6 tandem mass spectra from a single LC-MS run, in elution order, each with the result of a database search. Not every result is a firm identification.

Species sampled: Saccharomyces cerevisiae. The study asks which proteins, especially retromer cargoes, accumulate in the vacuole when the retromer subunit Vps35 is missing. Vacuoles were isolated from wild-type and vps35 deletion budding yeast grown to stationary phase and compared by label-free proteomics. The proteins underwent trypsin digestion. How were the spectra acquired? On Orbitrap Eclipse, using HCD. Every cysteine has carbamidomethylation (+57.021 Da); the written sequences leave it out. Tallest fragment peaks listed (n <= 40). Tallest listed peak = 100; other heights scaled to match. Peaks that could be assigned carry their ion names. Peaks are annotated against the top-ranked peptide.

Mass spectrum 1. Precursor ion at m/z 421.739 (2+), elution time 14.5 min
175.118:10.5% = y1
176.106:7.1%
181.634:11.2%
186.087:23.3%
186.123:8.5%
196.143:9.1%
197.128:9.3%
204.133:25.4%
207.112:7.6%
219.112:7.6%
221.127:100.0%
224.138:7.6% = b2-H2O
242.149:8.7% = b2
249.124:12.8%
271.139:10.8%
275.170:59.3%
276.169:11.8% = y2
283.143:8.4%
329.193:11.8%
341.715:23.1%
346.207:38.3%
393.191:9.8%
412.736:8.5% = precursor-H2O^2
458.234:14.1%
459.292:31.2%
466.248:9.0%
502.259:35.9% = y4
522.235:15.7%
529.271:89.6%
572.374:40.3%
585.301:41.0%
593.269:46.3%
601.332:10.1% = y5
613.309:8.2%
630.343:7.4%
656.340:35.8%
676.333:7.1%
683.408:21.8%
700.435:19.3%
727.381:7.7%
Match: QLVPETR, probability 0.55

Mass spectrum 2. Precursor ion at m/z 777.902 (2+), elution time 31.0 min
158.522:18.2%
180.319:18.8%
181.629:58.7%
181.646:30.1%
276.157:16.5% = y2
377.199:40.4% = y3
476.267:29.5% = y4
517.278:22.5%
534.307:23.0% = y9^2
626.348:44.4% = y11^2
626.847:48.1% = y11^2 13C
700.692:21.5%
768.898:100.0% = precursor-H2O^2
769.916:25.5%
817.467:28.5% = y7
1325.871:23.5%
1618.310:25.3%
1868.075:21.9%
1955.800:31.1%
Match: ESSPSHIELVVTEK, probability 0.90
Calculated mass: 1553.7937 Da

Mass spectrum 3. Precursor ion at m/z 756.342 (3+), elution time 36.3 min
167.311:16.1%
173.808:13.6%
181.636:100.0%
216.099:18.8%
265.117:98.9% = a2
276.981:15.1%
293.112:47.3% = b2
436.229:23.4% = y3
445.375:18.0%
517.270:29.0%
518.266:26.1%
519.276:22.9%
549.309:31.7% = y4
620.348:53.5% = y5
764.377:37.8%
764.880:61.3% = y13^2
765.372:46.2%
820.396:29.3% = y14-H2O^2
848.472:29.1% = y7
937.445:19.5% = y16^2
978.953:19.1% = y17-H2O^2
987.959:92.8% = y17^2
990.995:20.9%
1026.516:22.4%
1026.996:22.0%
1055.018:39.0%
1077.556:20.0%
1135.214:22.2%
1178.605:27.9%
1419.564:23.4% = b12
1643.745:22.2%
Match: YETSEEPHDTTEN[+0.9840]IALFNR, probability 0.80

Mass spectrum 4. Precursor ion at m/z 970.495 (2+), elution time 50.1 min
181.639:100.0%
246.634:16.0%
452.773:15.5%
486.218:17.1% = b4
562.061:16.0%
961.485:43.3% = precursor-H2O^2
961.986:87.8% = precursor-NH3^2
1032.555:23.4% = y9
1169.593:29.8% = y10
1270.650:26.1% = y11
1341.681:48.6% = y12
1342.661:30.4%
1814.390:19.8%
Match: QEDLIATHQLGEYPLGR, probability 0.90
Calculated mass: 1938.9799 Da

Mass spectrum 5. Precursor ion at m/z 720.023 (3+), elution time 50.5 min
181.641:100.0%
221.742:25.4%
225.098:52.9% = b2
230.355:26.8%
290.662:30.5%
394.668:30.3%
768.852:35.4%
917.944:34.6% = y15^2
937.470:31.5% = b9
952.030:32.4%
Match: SHVGQILDSFHEELVEYR, probability 0.60

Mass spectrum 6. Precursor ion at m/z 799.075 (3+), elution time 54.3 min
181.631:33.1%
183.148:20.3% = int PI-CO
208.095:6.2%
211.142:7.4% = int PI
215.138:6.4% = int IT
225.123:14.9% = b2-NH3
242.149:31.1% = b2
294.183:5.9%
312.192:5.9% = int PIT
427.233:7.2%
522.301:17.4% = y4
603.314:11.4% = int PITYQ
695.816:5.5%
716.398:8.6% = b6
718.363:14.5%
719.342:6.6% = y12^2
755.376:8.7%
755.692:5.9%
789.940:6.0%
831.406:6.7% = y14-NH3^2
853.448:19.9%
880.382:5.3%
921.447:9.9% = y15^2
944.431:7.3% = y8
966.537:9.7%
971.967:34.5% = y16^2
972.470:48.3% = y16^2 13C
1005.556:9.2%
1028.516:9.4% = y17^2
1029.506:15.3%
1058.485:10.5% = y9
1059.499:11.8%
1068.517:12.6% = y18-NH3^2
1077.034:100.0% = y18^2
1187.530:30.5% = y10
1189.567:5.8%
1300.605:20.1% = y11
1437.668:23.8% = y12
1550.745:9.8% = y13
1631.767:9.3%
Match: IQPITYQLHIENGSYDVFTR selected as M+1, probability 0.99
Calculated mass: 2393.2016 Da